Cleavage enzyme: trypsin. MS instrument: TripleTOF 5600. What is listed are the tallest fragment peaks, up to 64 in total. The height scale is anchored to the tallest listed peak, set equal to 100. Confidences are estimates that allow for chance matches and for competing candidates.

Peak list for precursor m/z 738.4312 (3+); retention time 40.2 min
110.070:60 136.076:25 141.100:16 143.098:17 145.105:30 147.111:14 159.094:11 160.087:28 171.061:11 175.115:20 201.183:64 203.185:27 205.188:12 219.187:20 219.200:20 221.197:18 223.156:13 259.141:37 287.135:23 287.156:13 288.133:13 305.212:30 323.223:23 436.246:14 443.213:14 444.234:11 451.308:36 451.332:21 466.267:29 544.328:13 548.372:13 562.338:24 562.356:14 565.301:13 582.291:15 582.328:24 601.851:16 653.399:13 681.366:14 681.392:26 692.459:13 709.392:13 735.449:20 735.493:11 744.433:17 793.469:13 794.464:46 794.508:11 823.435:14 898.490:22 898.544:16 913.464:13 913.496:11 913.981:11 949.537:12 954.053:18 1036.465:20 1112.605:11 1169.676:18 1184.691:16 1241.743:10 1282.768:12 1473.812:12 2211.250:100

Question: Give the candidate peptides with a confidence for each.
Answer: [+304.2054]-GGYVLHIGTIYGNLK[+304.2054] (firm)

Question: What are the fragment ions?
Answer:
ion	m/z
y5+	898.544
y8+	1169.676
y9+	1282.768
b3+	582.328
b4+	681.392
b5+	794.464
b6++	466.267
b9++	601.851
b9-H2O+	1184.691
a4+	653.399
immonium H	110.070
immonium Y	136.076
cleaved tag	305.212

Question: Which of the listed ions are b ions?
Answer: b3, b4, b5, b6 and b9.

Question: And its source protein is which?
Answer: Alanine--tRNA ligase, cytoplasmic (Aars1, Q8BGQ7), residues 570 to 584.

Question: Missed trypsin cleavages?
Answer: No.

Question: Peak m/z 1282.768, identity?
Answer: The peak at m/z 1282.768 is y9+: the last 9 residues (IGTIYGNLK), charge 1+.